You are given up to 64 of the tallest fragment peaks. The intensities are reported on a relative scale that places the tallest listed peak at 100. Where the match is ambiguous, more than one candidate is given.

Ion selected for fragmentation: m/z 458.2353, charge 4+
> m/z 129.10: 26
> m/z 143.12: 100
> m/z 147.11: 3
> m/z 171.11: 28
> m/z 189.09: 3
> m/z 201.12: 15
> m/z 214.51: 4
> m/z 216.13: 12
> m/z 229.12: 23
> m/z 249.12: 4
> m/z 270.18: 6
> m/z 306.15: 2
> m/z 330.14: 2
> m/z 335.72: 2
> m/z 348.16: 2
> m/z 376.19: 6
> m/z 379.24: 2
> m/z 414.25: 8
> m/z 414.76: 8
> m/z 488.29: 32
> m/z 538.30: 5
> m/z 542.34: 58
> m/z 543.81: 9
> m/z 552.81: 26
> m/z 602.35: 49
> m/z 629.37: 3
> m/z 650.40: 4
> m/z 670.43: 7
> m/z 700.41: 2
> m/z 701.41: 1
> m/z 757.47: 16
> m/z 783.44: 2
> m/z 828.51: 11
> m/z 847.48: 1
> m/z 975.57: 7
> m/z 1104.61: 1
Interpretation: TSLVLRYCENKFNDK [strong, 90%]
Mods: none
Chemical formula: C80H128N22O25S
Monoisotopic mass: 1828.9142 Da
Mass error: -1.1 ppm
Intensity explained: 9%
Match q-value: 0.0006
Protein match: Ras-related protein Rab-21 (Rab21, P35282)
Residues: 31-45
Taxon: Mus musculus
Precursor neutral mass: 1828.912 Da
Interpreted peaks: 129.10 -> y1-H2O, 147.11 -> y1, 189.09 -> b2, 335.72 -> b6++, 376.19 -> y3, 670.43 -> b6

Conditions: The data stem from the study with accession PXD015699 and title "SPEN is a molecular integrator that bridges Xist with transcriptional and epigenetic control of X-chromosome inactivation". The biological material was derived from Mus musculus. The sample: material: nuclear extract; extract: GFP-trap immunoprecipitate. Digestion of the proteins employed trypsin. MS/MS on Q Exactive HF-X, fragmentation by HCD.